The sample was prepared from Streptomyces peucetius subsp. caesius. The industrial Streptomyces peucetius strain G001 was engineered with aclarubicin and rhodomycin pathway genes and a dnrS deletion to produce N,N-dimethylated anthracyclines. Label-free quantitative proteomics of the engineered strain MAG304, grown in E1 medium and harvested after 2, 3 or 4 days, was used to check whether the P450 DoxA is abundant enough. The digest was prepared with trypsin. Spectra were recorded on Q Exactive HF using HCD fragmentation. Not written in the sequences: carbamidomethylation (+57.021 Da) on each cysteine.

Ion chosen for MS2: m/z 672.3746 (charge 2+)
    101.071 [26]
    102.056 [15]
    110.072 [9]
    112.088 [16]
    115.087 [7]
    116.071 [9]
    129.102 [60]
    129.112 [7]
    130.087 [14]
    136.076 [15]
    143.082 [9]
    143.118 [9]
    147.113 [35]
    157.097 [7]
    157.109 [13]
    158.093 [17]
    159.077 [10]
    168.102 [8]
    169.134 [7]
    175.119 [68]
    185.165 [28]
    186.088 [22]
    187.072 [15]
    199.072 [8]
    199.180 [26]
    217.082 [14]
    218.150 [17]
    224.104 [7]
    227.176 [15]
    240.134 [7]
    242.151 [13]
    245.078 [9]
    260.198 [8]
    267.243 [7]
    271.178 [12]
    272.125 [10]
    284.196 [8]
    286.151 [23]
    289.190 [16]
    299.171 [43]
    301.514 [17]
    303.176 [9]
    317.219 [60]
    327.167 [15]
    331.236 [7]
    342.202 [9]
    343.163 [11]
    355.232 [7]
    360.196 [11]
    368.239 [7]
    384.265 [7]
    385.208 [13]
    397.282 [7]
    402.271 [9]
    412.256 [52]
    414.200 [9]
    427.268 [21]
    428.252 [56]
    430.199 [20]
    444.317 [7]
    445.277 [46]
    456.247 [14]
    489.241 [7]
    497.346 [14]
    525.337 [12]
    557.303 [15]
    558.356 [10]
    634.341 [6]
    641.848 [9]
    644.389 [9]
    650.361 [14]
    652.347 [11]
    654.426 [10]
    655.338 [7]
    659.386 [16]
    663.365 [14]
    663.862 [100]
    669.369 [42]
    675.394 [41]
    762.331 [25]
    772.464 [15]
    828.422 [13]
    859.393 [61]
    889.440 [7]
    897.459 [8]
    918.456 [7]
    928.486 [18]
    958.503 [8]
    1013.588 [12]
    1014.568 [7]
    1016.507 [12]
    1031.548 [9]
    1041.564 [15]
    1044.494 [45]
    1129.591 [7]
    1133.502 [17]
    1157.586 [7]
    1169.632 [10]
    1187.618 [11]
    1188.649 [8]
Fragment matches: y1 +R (175.12), y2 +Q (303.18), y8 (918.46), y9 +L (1031.55), y11 +GV (1187.62), b6 (669.37), b9 +TTG (928.49), b10 +I (1041.56), b11 +Q (1169.63), y1-H2O (157.11), y1-NH3 (158.09), y2-NH3 (286.15), y4-NH3 (456.25), y5-NH3 (557.30), b6-NH3 (652.35), a1 (129.11), parent-H2O++ (663.37), parent-NH3++ (663.86), int(GIQ) (299.17), imm Q (101.07), imm R-NH3 (112.09)
Candidate: RGVLQDTTGIQR
How sure: 99%
Calculated monoisotopic mass: 1342.7317 Da; Error: +2.2 ppm; Matched intensity: 28%; Bonds covered: 7 of 11; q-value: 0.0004; Taxon: Streptomyces peucetius; Neutral mass: 1342.735 Da